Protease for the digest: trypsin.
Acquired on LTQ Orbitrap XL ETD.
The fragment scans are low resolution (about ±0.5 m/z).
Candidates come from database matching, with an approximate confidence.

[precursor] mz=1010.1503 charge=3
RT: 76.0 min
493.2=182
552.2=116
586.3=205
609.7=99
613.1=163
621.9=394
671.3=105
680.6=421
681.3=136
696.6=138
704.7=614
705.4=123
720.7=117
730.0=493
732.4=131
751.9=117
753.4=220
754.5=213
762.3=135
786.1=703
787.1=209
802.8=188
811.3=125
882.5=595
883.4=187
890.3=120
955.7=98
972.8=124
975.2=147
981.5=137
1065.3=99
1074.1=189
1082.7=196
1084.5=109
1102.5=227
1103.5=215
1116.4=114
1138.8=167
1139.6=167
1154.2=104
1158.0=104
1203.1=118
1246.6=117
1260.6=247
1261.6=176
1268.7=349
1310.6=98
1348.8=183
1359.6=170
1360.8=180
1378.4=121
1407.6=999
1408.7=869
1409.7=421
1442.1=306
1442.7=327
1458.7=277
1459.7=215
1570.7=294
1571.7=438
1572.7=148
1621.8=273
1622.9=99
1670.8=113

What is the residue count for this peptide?
27 residues in total.

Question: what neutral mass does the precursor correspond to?
The m/z less the proton mass (1.00728), all multiplied by 3, is 3027.429 Da.

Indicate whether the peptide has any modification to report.
Yes, report carbamidomethylation on C24.

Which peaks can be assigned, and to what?
y4 (493.2); y6 (753.4); y7 (882.5); y8 (981.5); y9 (1082.7); y11 (1310.6); y12 (1407.6); y12^2 (704.7); y13 (1570.7); y13^2 (786.1); b6 (732.4); b8 (890.3); b10 (1102.5); b12 (1260.6); b13 (1359.6); b13^2 (680.6); b14 (1458.7); b14^2 (730.0); b15 (1621.8); b15^2 (811.3); b20^2 (1074.1); b21^2 (1138.8); b23^2 (1268.7); b24^2 (1348.8); b26^2 (1442.1); b10-H2O (1084.5); b13-H2O^2 (671.3); b22-H2O^2 (1203.1); y7 isotope (883.4); b12 isotope (1261.6); y12 isotope (1408.7); b14 isotope (1459.7); b15 isotope (1622.9)

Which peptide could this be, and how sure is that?
KDEEDDSAIVSAVVYPLDTVEFLC[+57.0215]GEK (very strong, 99%)